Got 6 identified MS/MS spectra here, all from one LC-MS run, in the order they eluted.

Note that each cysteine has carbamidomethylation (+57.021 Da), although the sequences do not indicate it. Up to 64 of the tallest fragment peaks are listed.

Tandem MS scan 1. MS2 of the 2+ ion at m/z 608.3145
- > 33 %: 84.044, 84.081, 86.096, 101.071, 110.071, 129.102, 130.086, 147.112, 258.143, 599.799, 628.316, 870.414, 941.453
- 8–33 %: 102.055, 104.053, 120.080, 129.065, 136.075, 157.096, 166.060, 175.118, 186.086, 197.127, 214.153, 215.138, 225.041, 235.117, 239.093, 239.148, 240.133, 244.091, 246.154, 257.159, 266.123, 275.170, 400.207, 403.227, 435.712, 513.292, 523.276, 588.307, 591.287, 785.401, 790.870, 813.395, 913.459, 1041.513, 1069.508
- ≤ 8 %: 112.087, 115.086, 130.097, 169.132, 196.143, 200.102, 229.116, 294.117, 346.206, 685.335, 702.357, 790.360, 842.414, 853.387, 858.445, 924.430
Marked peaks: 84.04 is imm Q-NH3; 84.08 is imm K-NH3; 86.10 is imm L/I; 101.07 is imm Q; 112.09 is imm R-NH3; 129.07 is internal GA; 129.10 is y1-H2O; 130.09 is y1-NH3; 147.11 is y1; 186.09 is internal GQ; 200.10 is internal AQ; 229.12 is internal LD; 257.16 is y2-H2O; 258.14 is y2-NH3; 275.17 is y2; 346.21 is y3; 400.21 is b3; 403.23 is y4; 435.71 is b8^2; 513.29 is b4; 588.31 is y6; 599.80 is parent-NH3^2; 628.32 is b5; 685.34 is b6; 785.40 is a7; 813.40 is b7; 853.39 is b8-NH3; 870.41 is b8; 913.46 is a9; 924.43 is b9-NH3; 941.45 is b9; 1041.51 is y10-H2O; 1069.51 is b10
Peptide: RGWLDGQGAQK
Reliability: almost certain, 99%
Runners-up: none close
Backbone bonds with an ion: 8 of 10

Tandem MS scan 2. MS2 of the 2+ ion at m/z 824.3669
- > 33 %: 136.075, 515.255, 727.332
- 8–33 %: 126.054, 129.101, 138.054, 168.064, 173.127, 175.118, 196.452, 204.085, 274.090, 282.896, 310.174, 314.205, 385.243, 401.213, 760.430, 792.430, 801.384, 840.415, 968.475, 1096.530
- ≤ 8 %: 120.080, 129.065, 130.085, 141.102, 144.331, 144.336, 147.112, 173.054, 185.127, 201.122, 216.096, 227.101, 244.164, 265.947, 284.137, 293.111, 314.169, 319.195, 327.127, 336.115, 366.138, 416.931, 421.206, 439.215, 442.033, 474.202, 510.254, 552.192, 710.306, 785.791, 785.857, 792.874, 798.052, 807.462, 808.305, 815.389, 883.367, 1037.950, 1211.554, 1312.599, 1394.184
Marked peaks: 136.08 is imm Y; 173.05 is internal GD; 175.12 is y1; 227.10 is internal PE; 327.13 is internal PDN; 336.12 is b3; 401.21 is y3; 515.26 is y4; 552.19 is b5; 710.31 is y6-NH3; 727.33 is y6; 808.31 is b7; 840.42 is y7; 968.48 is y8; 1096.53 is y9; 1211.55 is y10; 1312.60 is y11
Peptide: YGDTDQQLPDNPER
Reliability: almost certain, 99%
Runners-up: none close
Backbone bonds with an ion: 9 of 13

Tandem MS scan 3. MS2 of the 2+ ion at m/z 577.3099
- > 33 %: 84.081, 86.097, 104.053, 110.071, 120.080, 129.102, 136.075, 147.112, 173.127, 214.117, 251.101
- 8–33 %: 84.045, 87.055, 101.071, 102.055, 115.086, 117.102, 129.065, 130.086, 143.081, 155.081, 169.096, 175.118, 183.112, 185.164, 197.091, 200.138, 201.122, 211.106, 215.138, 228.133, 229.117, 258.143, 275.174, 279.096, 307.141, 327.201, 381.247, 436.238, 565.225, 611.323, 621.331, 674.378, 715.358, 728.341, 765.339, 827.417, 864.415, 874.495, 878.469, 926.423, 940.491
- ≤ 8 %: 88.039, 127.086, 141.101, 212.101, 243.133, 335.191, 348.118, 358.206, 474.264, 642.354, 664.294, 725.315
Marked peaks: 84.05 is imm E-H2O; 84.08 is imm K-NH3; 86.10 is imm L/I; 87.06 is imm N; 102.06 is imm E; 129.10 is y1-H2O; 130.09 is y1-NH3; 136.08 is imm Y; 147.11 is y1; 197.09 is b2-NH3; 214.12 is b2; 327.20 is b3; 335.19 is y3; 436.24 is y4; 728.34 is y6; 827.42 is y7; 940.49 is y8
Peptide: VNLVYETTSK
Reliability: almost certain, 99%
Runners-up: none close
Backbone bonds with an ion: 6 of 9

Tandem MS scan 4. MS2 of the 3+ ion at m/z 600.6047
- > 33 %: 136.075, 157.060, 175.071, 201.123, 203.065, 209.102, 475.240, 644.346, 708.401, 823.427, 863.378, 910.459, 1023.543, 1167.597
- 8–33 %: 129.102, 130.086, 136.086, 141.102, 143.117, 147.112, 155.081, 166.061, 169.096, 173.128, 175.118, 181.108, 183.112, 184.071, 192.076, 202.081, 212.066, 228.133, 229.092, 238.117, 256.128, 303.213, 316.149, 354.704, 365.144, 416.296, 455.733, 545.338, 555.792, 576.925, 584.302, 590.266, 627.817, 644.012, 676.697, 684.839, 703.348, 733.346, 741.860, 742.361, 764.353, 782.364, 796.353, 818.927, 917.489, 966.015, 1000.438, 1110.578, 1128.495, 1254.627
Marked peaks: 136.08 is imm Y; 175.12 is y1; 181.11 is a2; 209.10 is b2; 365.14 is internal NSY; 475.24 is y3; 576.93 is y13^3; 590.27 is y4; 703.35 is y5; 796.35 is y12^2; 863.38 is y6; 1000.44 is y7; 1128.50 is y8
Peptide: AHNSYVQHCIDWNR
Reliability: almost certain, 99%
Runners-up: none close
Backbone bonds with an ion: 9 of 13
Likely co-fragmented peptide: SDLNNSGSLSDYELRK, charge 3, m/z 599.96; its peaks: 147.11 is y1; 203.07 is b2; 303.21 is y2; 316.15 is b3; 416.30 is y3; 545.34 is y4; 708.40 is y5; 823.43 is y6; 910.46 is y7; 1023.54 is y8; 1110.58 is y9; 1167.60 is y10; 1254.63 is y11

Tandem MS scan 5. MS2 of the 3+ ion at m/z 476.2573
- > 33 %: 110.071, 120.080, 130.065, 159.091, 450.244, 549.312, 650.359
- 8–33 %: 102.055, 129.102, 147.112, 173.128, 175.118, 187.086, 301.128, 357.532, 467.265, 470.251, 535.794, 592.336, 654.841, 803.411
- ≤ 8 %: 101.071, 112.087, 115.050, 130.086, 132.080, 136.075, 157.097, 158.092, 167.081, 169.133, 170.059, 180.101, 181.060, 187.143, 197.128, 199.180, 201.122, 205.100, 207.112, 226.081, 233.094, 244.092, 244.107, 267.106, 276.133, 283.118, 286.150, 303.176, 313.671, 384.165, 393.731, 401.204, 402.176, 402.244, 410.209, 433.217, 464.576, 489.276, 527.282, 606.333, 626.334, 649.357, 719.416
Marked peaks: 102.06 is a1; 110.07 is imm H; 112.09 is imm R-NH3; 120.08 is imm F; 158.09 is y1-NH3; 175.12 is y1; 226.08 is b2-H2O; 244.09 is b2; 357.53 is y8^3; 393.73 is y6^2; 402.24 is y3; 467.27 is y7^2; 470.25 is parent-H2O^3; 527.28 is y8-NH3^2; 535.79 is y8^2; 592.34 is y9^2; 649.36 is y10^2
Peptide: ENLHFLRDNLR
Reliability: almost certain, 99%
Runners-up: none close
Backbone bonds with an ion: 7 of 10
Likely co-fragmented peptide: GGWTVFQR, charge 2, m/z 475.75; its peaks: 115.05 is b2; 301.13 is b3; 303.18 is y2; 402.18 is b4; 450.24 is y3; 549.31 is y4; 650.36 is y5

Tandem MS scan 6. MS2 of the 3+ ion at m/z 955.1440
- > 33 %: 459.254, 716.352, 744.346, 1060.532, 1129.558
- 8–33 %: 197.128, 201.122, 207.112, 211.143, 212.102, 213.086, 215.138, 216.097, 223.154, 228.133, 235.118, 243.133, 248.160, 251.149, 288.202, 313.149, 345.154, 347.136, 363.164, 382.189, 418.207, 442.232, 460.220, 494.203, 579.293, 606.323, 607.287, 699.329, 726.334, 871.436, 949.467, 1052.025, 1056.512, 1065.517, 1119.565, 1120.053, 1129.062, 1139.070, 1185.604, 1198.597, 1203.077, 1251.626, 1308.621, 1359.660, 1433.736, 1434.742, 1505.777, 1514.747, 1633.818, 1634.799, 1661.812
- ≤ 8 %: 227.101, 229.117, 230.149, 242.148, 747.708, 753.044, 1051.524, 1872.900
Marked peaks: 207.11 is a2; 211.14 is internal PI; 212.10 is internal PN; 216.10 is internal SQ; 223.15 is internal LH-CO; 228.13 is internal NI; 230.15 is y2-H2O; 235.12 is internal HP; 248.16 is y2; 251.15 is internal LH; 313.15 is internal PNT; 345.15 is b3-H2O; 347.14 is internal SQM; 363.16 is b3; 382.19 is internal MLH; 442.23 is y4-NH3; 459.25 is y4; 460.22 is internal SQML; 494.20 is b4; 579.29 is a5; 606.32 is y5; 607.29 is b5; 716.35 is a6; 726.33 is b6-H2O; 744.35 is b6; 949.47 is parent-NH3^3; 1051.52 is y18-H2O^2; 1052.03 is y18-NH3^2; 1056.51 is b18-NH3^2; 1060.53 is y18^2; 1119.57 is y9; 1120.05 is y19-H2O^2; 1129.06 is y19^2; 1129.56 is b19^2; 1185.60 is y20^2; 1203.08 is b20^2; 1308.62 is b22^2; 1433.74 is y12; 1434.74 is y12 13C; 1633.82 is y14
Peptide: FSQMLHPIFEEASNIVREEFPNTK
Reliability: almost certain, 99%
Runners-up: none close
Backbone bonds with an ion: 10 of 23

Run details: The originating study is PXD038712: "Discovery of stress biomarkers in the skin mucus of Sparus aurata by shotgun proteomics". Species: Sparus aurata. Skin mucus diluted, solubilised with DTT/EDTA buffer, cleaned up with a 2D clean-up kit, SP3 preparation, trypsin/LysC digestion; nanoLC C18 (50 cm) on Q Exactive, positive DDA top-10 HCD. Sample details: material: skin mucus; treatment: hypoxia. For digestion, trypsin was used. Source instrument: Q Exactive.